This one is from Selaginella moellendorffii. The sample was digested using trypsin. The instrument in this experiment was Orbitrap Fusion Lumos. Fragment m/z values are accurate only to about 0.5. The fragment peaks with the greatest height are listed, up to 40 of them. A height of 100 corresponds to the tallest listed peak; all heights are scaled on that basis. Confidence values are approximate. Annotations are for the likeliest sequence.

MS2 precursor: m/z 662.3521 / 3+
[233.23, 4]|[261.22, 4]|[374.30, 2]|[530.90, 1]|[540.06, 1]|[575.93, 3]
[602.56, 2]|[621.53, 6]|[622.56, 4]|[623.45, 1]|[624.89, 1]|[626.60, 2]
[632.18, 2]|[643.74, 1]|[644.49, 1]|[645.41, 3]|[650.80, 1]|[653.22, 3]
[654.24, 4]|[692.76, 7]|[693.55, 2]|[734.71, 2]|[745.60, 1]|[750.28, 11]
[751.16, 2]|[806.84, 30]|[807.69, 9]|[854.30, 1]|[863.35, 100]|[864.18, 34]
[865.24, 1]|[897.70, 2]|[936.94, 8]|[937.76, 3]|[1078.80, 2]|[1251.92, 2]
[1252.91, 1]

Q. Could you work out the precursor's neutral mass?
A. The value is 1984.034 Da, the product of (m/z − 1.00728) and 3.

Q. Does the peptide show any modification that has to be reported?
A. No, none to report.

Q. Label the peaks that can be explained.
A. y5 621.53 | y6 +L 734.71 | y7 +Y 897.70 | y11++ 692.76 | y12++ +D 750.28 | y13++ +L 806.84 | y14++ +I 863.35 | y14+++ 575.93 | y15++ +F 936.94 | b2 +LF 261.22 | b3 +I 374.30 | b5 +LD 602.56 | b10++ 626.60 | a2 233.23

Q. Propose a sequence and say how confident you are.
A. LFILDYHDAYLPYLTK
Assignment confidence: 99%

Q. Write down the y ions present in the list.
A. y5, y6, y7, y11, y12, y13, y14 and y15.

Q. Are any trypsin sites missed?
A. There are none.

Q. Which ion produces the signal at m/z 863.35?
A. mz=863.35; ion=y14++; description=the last 14 residues (ILDYHDAYLPYLTK), charge 2+